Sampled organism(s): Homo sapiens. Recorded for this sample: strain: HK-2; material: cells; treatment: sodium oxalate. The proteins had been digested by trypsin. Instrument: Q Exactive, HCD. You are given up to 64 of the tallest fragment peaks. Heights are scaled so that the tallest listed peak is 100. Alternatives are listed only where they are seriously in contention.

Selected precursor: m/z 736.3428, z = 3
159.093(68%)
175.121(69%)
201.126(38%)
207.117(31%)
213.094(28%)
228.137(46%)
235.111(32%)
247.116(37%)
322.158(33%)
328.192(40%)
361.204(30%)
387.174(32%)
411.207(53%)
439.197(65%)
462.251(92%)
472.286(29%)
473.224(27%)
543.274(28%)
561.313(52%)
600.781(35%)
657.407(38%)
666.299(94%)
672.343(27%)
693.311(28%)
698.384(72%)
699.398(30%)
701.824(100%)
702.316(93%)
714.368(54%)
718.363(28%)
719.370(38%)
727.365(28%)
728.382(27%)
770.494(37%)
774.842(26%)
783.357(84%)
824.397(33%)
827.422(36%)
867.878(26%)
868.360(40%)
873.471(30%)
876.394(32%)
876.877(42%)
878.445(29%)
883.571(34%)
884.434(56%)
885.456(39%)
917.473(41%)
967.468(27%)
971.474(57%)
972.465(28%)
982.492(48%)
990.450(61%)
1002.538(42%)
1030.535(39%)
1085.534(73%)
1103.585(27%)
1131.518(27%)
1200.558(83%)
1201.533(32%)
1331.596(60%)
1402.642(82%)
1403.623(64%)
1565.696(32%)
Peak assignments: 175.121 y1 +R; 361.204 y2 +W; 462.251 y3 +T; 561.313 y4 +V; 698.384 y5 +H; 827.422 y6 +E; 884.434 y7 +G; 971.474 y8 +S; 1085.534 y9 +N; 543.274 y9++; 1200.558 y10 +D; 600.781 y10++; 1331.596 y11 +M; 666.299 y11++; 1402.642 y12 +A; 701.824 y12++; 1565.696 y13 +Y; 783.357 y13++; 990.450 y17++; 228.137 b3 +GGL; 876.394 b9; 693.311 y12-NH3++; 774.842 y13-NH3++; 867.878 y14-NH3++; 439.197 b6-NH3; 201.126 int(VT); 207.117 int(YA-CO); 235.111 int(YA); 159.093 imm W
Peptide matches: {"GGLGGNWYAMDNSGEHVTWR": "almost certain, 99%"}
Modifications: none | Calculated monoisotopic mass: 2205.9650 Da | Matched intensity: 55% | Cleavages seen: 14 of 19 | Protein's organism: Homo sapiens | Peptide ends: one end was not made by the enzyme | Residues whose order the peaks leave open: G1-L3, G4-W7